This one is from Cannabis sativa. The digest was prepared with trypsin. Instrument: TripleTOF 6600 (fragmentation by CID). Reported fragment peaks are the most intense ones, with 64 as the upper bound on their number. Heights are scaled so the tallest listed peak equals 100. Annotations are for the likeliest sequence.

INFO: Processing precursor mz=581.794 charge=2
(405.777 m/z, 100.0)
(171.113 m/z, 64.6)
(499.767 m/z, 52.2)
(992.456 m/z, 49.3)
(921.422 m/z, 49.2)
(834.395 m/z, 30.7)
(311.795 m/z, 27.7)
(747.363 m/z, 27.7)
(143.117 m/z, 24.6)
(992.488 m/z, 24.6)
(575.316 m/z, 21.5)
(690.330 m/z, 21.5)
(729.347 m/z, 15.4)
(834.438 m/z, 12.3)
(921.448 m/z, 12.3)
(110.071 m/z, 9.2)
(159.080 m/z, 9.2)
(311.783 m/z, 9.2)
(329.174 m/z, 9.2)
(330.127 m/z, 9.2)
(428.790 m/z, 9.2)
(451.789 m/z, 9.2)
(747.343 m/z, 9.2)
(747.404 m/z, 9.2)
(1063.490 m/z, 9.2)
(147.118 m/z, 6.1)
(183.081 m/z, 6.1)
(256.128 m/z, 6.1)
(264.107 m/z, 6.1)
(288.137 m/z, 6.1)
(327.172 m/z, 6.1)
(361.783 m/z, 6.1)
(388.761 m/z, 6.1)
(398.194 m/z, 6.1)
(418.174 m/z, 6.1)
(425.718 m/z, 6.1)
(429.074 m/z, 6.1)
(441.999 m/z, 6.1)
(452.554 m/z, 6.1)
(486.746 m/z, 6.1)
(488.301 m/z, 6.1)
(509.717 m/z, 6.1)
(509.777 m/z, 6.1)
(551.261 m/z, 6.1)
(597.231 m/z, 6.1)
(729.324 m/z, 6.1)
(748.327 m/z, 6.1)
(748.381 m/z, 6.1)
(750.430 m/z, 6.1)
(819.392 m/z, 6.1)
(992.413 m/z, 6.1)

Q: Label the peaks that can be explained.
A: 575.32 (y6); 690.33 (y7 +D); 747.36 (y8 +G); 834.40 (y9 +S); 921.42 (y10 +S); 992.46 (y11 +A); 1063.49 (y12 +A); 171.11 (b2 +VA); 729.35 (y8-H2O); 143.12 (a2)

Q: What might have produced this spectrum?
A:
1. VAASSGDSGANVK [firm]